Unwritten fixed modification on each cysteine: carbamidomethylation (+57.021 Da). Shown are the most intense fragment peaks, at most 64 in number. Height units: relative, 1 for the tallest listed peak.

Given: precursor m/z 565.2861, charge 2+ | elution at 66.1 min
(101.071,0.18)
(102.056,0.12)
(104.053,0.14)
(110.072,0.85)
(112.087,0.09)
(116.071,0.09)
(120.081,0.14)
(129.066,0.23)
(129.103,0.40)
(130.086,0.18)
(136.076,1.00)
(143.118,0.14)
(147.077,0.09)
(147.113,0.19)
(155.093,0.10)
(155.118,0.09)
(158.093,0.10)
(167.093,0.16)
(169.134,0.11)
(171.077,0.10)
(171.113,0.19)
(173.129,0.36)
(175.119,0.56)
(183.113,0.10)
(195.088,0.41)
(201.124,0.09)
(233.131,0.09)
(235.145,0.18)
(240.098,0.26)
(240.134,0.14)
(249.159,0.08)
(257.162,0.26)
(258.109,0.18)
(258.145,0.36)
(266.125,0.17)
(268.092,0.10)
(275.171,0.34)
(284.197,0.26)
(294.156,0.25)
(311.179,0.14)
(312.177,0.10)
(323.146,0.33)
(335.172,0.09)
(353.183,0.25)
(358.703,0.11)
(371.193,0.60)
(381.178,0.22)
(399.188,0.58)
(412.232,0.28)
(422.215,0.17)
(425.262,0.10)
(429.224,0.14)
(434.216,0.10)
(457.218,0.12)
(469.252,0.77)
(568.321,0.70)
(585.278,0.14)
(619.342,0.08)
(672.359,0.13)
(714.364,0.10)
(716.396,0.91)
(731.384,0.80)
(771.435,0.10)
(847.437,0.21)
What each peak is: 147.113 y1 +K; 275.171 y2 +Q; 412.232 y3 +H; 469.252 y4 +G; 568.321 y5 +V; 731.384 y6 +Y; 399.188 b4; 129.103 y1-H2O; 130.086 y1-NH3; 257.162 y2-H2O; 258.145 y2-NH3; 714.364 y6-NH3; 268.092 b3-H2O; 381.178 b4-H2O; 171.077 a2; 258.109 a3; 371.193 a4; 167.093 internal-GH-CO; 173.129 internal-SL-CO; 183.113 internal-SL-H2O; 195.088 internal-GH; 201.124 internal-SL; 266.125 internal-HQ; 294.156 internal-VGH; 323.146 internal-GHQ; 422.215 internal-VGHQ; 457.218 internal-YVGH; 101.071 imm Q; 110.072 imm H; 136.076 imm Y
Peptide call: [Gln->pyro-Glu]-QSSLYVGHQK
Confidence: 99%
Theoretical neutral mass: 1128.5564 Da | Mass error: +1.1 ppm | Explained intensity: 64% | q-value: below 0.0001 | Taxon: Bordetella bronchiseptica | Precursor neutral mass: 1128.558 Da | Residues whose order the peaks leave open: Q1-L4

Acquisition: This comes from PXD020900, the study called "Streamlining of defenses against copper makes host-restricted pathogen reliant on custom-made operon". The sample was taken from Bordetella bronchiseptica. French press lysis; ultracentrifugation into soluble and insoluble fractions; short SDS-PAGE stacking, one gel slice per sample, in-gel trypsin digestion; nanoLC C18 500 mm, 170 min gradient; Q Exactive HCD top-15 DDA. Sample conditions: material: cells; medium: Stainer-Scholte medium. Enzymatic digestion was performed using trypsin. Measurements were performed with Q Exactive as the instrument.